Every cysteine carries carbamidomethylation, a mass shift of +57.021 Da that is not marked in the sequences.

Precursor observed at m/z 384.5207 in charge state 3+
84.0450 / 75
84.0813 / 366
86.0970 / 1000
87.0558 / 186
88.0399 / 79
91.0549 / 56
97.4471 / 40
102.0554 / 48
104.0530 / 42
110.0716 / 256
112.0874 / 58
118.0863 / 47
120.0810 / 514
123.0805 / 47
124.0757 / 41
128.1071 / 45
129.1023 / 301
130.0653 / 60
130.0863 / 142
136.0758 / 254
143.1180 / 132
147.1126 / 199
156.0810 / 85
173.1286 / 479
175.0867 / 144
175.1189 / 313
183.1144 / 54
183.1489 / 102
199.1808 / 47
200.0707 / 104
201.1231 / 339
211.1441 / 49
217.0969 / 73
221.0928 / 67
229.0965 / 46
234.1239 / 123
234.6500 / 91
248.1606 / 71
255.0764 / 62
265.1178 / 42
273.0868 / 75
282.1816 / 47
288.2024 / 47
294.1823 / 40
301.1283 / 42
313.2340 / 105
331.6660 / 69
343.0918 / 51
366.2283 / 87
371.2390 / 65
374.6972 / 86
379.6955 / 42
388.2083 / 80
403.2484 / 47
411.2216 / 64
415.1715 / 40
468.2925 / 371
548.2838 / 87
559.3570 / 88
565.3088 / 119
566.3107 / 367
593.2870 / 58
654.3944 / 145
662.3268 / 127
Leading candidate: NFDINHYTK
Chance of being right: 99%
Modified residues: none
Theoretical neutral mass: 1150.5407 Da
Precursor error: -0.4 ppm
Share of listed intensity explained: 46%
Backbone bonds with an ion: 6 of 8
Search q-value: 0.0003
Taxon: Mus musculus
Fragment matches:
84.0450 / 75 "none"
84.0813 / 366 "K-NH3 immonium"
86.0970 / 1000 "L/I immonium"
87.0558 / 186 "a1"
88.0399 / 79 "D immonium"
91.0549 / 56 "none"
97.4471 / 40 "none"
102.0554 / 48 "none"
104.0530 / 42 "none"
110.0716 / 256 "H immonium"
112.0874 / 58 "none"
118.0863 / 47 "none"
120.0810 / 514 "F immonium"
123.0805 / 47 "none"
124.0757 / 41 "none"
128.1071 / 45 "none"
129.1023 / 301 "y1-H2O"
130.0653 / 60 "none"
130.0863 / 142 "y1-NH3"
136.0758 / 254 "Y immonium"
143.1180 / 132 "none"
147.1126 / 199 "y1"
156.0810 / 85 "none"
173.1286 / 479 "none"
175.0867 / 144 "none"
175.1189 / 313 "none"
183.1144 / 54 "none"
183.1489 / 102 "none"
199.1808 / 47 "none"
200.0707 / 104 "none"
201.1231 / 339 "none"
211.1441 / 49 "none"
217.0969 / 73 "none"
221.0928 / 67 "none"
229.0965 / 46 "none"
234.1239 / 123 "a2"
234.6500 / 91 "none"
248.1606 / 71 "y2"
255.0764 / 62 "none"
265.1178 / 42 "none"
273.0868 / 75 "none"
282.1816 / 47 "none"
288.2024 / 47 "none"
294.1823 / 40 "none"
301.1283 / 42 "none"
313.2340 / 105 "none"
331.6660 / 69 "y5++"
343.0918 / 51 "none"
366.2283 / 87 "none"
371.2390 / 65 "none"
374.6972 / 86 "none"
379.6955 / 42 "y6-NH3++"
388.2083 / 80 "y6++"
403.2484 / 47 "none"
411.2216 / 64 "y3"
415.1715 / 40 "internal NHY"
468.2925 / 371 "none"
548.2838 / 87 "y4"
559.3570 / 88 "none"
565.3088 / 119 "none"
566.3107 / 367 "none"
593.2870 / 58 "none"
654.3944 / 145 "none"
662.3268 / 127 "y5"

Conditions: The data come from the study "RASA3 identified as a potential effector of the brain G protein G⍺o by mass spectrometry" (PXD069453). The sample under study is from Mus musculus. Experimental condition: material: whole brain lysate immunoprecipitate; treatment: anti-Gαo IP, GDP; dose: 100 µM nucleotide; extract: gel plug in-gel tryptic digest. Proteolysis: trypsin. MS instrument: Q Exactive Plus | fragmentation: HCD.